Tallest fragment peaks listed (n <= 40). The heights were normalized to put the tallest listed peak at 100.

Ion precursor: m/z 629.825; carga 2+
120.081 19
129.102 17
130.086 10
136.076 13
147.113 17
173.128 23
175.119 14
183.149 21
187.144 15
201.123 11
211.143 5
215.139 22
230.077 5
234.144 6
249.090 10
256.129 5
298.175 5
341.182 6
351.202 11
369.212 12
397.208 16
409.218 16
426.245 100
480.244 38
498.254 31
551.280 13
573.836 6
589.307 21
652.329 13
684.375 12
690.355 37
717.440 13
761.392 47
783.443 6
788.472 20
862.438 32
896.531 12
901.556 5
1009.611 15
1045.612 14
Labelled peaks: 175.12 y1 +R, 426.25 y4 +PPG, 589.31 y5 +Y, 690.36 y6 +T, 761.39 y7 +A, 862.44 y8 +T, 397.21 b4, 498.25 b5 +T, 409.22 y4-17, 480.24 b5-18, 551.28 b6-18, 652.33 b7-18, 256.13 a3, 369.21 a4, 187.14 int(TL-28), 215.14 int(TL), 136.08 Y immonium
Suggested sequence: (-17.03)-QATLTATYPPGR
How sure: firm
Mods: cyclisation to pyroglutamate on the N-terminus
Molecular formula: C56H87N15O18
Calculated monoisotopic mass: 1257.6354 Da
Share of listed intensity explained: 62%
Bonds covered: 6 of 11
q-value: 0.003
Residues whose order the peaks leave open: Q1-L4, P9-G11

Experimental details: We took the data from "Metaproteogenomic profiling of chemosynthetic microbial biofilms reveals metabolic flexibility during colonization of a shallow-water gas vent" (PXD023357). Recorded for this sample: organism: microbial mat metagenome (Epsilon- and Gammaproteobacteria); material: filamentous microbial biofilm; setting: shallow-water marine gas vent, about 3 m depth; extract: total protein, Laemmli buffer and urea, in-gel trypsin digest; method: label-free nanoLC-MS/MS, C18, Q Exactive HF, data-dependent acquisition. Proteins were subjected to digestion with trypsin.